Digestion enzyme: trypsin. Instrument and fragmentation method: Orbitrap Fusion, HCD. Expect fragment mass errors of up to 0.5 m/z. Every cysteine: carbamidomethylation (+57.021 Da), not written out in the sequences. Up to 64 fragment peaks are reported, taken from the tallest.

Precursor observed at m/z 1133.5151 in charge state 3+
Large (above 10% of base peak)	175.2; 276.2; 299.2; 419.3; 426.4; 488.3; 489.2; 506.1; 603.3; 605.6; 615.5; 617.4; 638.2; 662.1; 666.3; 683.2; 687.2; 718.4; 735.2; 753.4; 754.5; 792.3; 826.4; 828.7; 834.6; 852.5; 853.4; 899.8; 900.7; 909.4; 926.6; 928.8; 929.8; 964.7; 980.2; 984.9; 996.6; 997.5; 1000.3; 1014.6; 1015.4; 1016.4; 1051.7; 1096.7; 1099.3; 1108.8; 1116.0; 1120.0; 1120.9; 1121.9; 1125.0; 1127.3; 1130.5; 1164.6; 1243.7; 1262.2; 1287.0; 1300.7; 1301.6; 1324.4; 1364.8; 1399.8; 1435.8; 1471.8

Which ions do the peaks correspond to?
175.2 is y1, 419.3 is y3, 488.3 is y4-18, 489.2 is y4-18 M+1, 506.1 is y4, 666.3 is y5, 683.2 is b14^2+, 718.4 is b15^2+, 753.4 is y6, 754.5 is y6 M+1, 792.3 is b16^2+, 852.5 is y7, 853.4 is y7 M+1, 996.6 is b10, 997.5 is b10 M+1, 1000.3 is b19^2+, 1015.4 is y8, 1016.4 is y8 M+1, 1130.5 is y9, 1164.6 is b12, 1243.7 is y10, 1300.7 is y11, 1301.6 is y11 M+1, 1364.8 is b14, 1399.8 is y12, 1435.8 is b15

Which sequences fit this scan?
1. LGICGEHGGDPASIAFCQEVGLDYVSCSPFR, 0.99

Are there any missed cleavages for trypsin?
None were missed.